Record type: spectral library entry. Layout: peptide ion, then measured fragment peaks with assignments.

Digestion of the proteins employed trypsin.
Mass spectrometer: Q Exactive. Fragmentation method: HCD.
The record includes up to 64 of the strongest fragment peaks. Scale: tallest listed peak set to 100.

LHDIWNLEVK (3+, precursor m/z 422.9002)
- '120.081','22'
- '129.102','39' = y1-H2O
- '130.065','50'
- '130.086','33' = y1-NH3
- '132.081','11'
- '136.076','4'
- '142.066','3'
- '147.113','43' = y1
- '157.097','2'
- '159.092','100' = imm(W)
- '159.106','2'
- '166.062','11'
- '169.076','6'
- '170.060','17'
- '175.119','7'
- '178.134','3'
- '183.113','14'
- '187.087','15'
- '197.129','4'
- '200.139','8' = int(NL-CO)
- '201.124','13'
- '207.113','6'
- '211.088','2'
- '211.108','6'
- '213.123','3'
- '215.139','6' = int(LE-CO)
- '223.156','7' = a2
- '226.137','3'
- '227.139','8'
- '228.135','14' = int(NL)
- '228.172','5' = y2-H2O
- '234.124','12'
- '243.134','11' = int(LE)
- '246.182','37' = y2
- '249.651','2'
- '251.150','51' = b2
- '253.093','26' = int(HD)
- '255.134','9'
- '262.634','22'
- '281.088','6'
- '284.104','3'
- '288.205','3'
- '312.156','4'
- '319.177','10'
- '338.182','4' = a3
- '340.150','6'
- '348.166','17' = b3-H2O
- '357.176','9' = int(NLE)
- '357.214','21' = y3-H2O
- '360.225','4'
- '366.177','87' = b3
- '375.225','8' = y3
- '383.204','5'
- '394.171','11'
- '451.268','8' = a4
- '479.261','15' = b4
- '488.309','12' = y4
- '491.265','2'
- '585.325','12' = y5-NH3
- '590.333','4'
- '602.353','7' = y5
- '665.340','2' = b5
- '692.411','4'
- '779.391','3' = b6
Confidence in the match: 99%

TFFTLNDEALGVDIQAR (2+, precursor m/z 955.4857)
- '120.081','63' = imm(F)
- '129.102','22'
- '130.087','8'
- '136.076','23'
- '147.113','14'
- '158.093','7' = y1-NH3
- '159.092','28'
- '175.119','38' = y1
- '176.108','7'
- '187.144','12' = int(TL-CO)
- '197.129','7' = int(TL-H2O)
- '201.124','15' = int(DI-CO)
- '215.139','10' = int(TL)
- '219.080','7'
- '221.129','100' = a2
- '227.176','7'
- '229.119','8' = int(DI)
- '230.078','6' = int(ND)
- '231.114','18' = b2-H2O
- '246.156','10' = y2
- '247.109','9'
- '249.124','87' = b2
- '272.127','7' = int(GVD)
- '283.111','12'
- '290.117','7'
- '311.106','34'
- '344.198','8'
- '357.181','8'
- '362.134','8'
- '374.214','13' = y3
- '375.167','7'
- '378.181','15' = b3-H2O
- '385.211','7' = int(LGVD)
- '396.192','18' = b3
- '402.272','12'
- '408.124','7'
- '426.133','61'
- '475.221','9'
- '479.230','14' = b4-H2O
- '487.300','73' = y4
- '497.237','8' = b4
- '511.222','10'
- '539.217','28'
- '559.323','8'
- '602.327','27' = y5
- '652.300','7'
- '701.397','8' = y6
- '758.416','57' = y7
- '832.414','7'
- '845.411','16'
- '871.500','29' = y8
- '942.537','35' = y9
- '958.494','6'
- '1046.565','13'
- '1053.570','7' = y10-H2O
- '1071.581','32' = y10
- '1159.654','9'
- '1186.607','21' = y11
- '1258.718','7'
- '1283.628','9' = y12-NH3
- '1300.650','37' = y12
- '1320.706','8'
- '1413.736','15' = y13
- '1514.781','12' = y14
Confidence in the match: 99%

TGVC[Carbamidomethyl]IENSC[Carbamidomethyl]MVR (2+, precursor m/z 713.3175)
- '120.081','40'
- '129.102','47'
- '130.086','17'
- '131.082','7' = a2
- '133.043','29' = imm(C(cam))
- '136.076','30'
- '143.082','7'
- '147.113','25'
- '157.134','25'
- '159.077','21' = b2
- '173.129','7'
- '175.119','29' = y1
- '180.102','30'
- '183.113','6'
- '185.129','15'
- '197.129','7'
- '201.123','9'
- '213.124','7'
- '215.139','7'
- '218.150','12'
- '226.119','22'
- '231.114','5'
- '240.134','9' = b3-H2O
- '244.166','15'
- '246.127','25'
- '249.090','6'
- '249.123','15'
- '258.145','17' = b3
- '259.108','6'
- '260.108','7'
- '261.127','16'
- '272.162','6'
- '274.122','6'
- '275.172','10'
- '276.135','8'
- '277.118','6'
- '287.087','8'
- '294.146','7'
- '307.142','6'
- '312.156','14'
- '323.173','6'
- '325.187','6'
- '327.168','9'
- '331.234','7'
- '344.161','10'
- '365.183','20'
- '383.193','40'
- '418.175','6' = b4
- '437.215','6'
- '496.281','10'
- '508.251','7'
- '579.291','8'
- '598.331','7'
- '652.285','10' = y5
- '654.322','7'
- '685.366','13'
- '764.402','7'
- '765.390','6'
- '766.334','20' = y6
- '782.416','100'
- '877.356','8' = y7-H2O
- '895.373','51' = y7
- '1008.459','27' = y8
- '1168.493','39' = y9
Confidence in the match: 99%